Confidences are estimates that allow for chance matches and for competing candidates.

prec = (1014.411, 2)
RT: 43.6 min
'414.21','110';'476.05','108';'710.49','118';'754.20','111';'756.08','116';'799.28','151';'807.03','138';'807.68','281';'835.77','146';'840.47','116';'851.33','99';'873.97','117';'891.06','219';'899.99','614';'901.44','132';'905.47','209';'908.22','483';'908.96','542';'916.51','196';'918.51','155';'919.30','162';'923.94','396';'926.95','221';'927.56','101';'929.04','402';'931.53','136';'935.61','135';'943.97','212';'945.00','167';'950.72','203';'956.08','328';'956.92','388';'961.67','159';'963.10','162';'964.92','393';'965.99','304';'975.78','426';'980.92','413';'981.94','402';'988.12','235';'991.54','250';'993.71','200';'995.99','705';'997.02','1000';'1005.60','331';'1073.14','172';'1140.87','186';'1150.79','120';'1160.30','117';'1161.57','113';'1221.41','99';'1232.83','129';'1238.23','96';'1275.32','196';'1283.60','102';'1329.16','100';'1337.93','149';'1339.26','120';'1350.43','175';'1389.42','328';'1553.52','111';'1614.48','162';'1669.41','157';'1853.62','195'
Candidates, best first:
  PDSNPQDNHSEESDDVSR, probability 0.99
Chemical formula: C78H118N26O38
Calculated mass: 2026.8100 Da
Explained intensity: 8%
Bonds covered: 5 of 17
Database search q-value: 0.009
Source protein: Uncharacterized protein (A0A220K8J2)
Measured neutral mass: 2026.807 Da
Termini: one end was not made by the enzyme
Fragment ions:
y7: 807.68
y12: 1389.42
b4: 414.21
b7: 754.20
b17++: 927.56
b8-NH3: 851.33
a8: 840.47

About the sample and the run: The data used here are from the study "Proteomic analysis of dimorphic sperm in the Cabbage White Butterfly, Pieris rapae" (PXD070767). Organism: Pieris rapae rapae. Conditions of this sample: health: wild-caught adult male. The protease here was trypsin. Note that the data were acquired on Orbitrap Fusion Lumos with CID fragmentation. The fragment scans are low resolution (about ±0.5 m/z).